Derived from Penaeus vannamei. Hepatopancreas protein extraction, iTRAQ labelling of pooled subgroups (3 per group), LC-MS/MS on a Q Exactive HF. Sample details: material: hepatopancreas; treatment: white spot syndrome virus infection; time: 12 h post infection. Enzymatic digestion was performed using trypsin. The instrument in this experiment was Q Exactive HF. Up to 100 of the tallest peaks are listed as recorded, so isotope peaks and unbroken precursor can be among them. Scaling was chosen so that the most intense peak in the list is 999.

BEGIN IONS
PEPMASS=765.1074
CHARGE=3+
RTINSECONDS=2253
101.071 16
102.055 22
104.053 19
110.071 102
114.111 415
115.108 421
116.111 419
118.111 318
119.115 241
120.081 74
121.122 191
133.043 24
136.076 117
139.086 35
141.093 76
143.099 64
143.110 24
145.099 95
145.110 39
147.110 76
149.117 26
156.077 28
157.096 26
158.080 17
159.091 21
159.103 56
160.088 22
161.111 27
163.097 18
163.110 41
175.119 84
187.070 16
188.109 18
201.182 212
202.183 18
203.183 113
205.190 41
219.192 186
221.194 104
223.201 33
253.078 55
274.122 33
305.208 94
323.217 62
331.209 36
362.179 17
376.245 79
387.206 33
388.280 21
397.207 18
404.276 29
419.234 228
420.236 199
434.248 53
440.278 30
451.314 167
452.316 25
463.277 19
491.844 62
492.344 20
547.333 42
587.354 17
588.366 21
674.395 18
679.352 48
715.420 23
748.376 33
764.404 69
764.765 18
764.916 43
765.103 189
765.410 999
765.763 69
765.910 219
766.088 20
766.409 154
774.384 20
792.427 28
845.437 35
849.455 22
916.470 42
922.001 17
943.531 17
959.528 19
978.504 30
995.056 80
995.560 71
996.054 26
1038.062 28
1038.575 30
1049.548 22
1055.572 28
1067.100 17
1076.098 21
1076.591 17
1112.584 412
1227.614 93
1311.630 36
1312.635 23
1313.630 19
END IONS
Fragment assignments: 102.06 is immonium E | 114.11 is reporter | 115.11 is reporter | 116.11 is reporter | 118.11 is reporter | 119.12 is reporter | 121.12 is reporter | 305.21 is tag ion | 376.25 is b1 | 451.31 is y1 | 452.32 is y1 iso1 | 463.28 is b2 | 491.84 is y3^2+ | 492.34 is y3^2+ iso1 | 679.35 is b4 | 765.10 is precursor^3+ | 792.43 is b5 | 849.46 is b6 | 922.00 is b12^2+ | 959.53 is y12^2+ | 978.50 is b7 | 1049.55 is b8 | 1311.63 is b10 | 1312.64 is b10 iso1 | 1313.63 is b10 iso2
Assignment: [iTRAQ8plex]-ASSELGEAFDVK[iTRAQ8plex]K[iTRAQ8plex] (prob. 90%)
Mods: an iTRAQ 8-plex tag on the N-terminus, an iTRAQ 8-plex tag on K12 and an iTRAQ 8-plex tag on K13
Elemental formula: C81[13C]21H169N24[15N]3O31
Calculated monoisotopic mass: 2292.3093 Da
Matched intensity: 35%
Bonds covered: 9 of 12
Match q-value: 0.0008
From protein: DUF885 domain-containing protein (C7M84_006195, A0A423TFI1)
Protein positions: 600-612
Species: Penaeus vannamei
Order taken from the database: S3-E4, F9-D10, V11-K12